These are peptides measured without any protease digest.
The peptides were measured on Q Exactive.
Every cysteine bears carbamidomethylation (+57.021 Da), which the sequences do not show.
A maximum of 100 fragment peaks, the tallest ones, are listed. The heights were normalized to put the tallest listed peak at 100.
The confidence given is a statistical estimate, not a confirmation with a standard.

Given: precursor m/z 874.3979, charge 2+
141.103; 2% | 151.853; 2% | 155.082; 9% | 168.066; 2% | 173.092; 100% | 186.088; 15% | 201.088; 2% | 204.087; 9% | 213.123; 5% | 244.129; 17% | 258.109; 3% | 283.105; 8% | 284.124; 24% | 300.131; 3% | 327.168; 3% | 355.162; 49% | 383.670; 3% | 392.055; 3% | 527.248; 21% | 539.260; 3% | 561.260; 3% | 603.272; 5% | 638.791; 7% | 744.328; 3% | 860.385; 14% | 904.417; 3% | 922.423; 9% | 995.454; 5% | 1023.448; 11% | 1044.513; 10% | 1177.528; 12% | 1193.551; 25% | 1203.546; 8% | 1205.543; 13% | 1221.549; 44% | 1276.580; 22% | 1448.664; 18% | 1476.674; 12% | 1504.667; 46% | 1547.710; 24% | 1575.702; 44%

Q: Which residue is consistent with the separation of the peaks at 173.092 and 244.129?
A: gap=71.037; residue=alanine (A); residue mass=71.037

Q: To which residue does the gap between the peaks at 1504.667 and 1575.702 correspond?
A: The two peaks differ by 71.035; this matches alanine (A), residue mass 71.037.

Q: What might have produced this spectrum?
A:
* ANNPCFRYPTPGEAPG | near certain

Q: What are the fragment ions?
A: 155.08 -> y2-H2O | 173.09 -> y2 | 186.09 -> b2 | 201.09 -> internal-EA | 244.13 -> y3 | 258.11 -> internal-GEA | 283.11 -> b3-NH3 | 284.12 -> internal-PGE | 300.13 -> b3 | 355.16 -> y4-H2O | 527.25 -> y6 | 561.26 -> internal-PCFR | 744.33 -> b13-NH3++ | 860.39 -> b7 | 995.45 -> a8 | 1023.45 -> b8 | 1044.51 -> y10 | 1193.55 -> a10 | 1203.55 -> b10-H2O | 1221.55 -> b10 | 1448.66 -> y13 | 1476.67 -> a13 | 1504.67 -> b13 | 1547.71 -> a14 | 1575.70 -> b14

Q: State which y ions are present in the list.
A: y2, y3, y6, y10 and y13.

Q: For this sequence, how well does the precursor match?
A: The calculated m/z equals 874.3965; accordingly, the error equals +1.6 ppm.

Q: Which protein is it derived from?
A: Phospholipid-transporting ATPase ABCA1 (Abca1, P41233, Mus musculus), residues 77 to 92.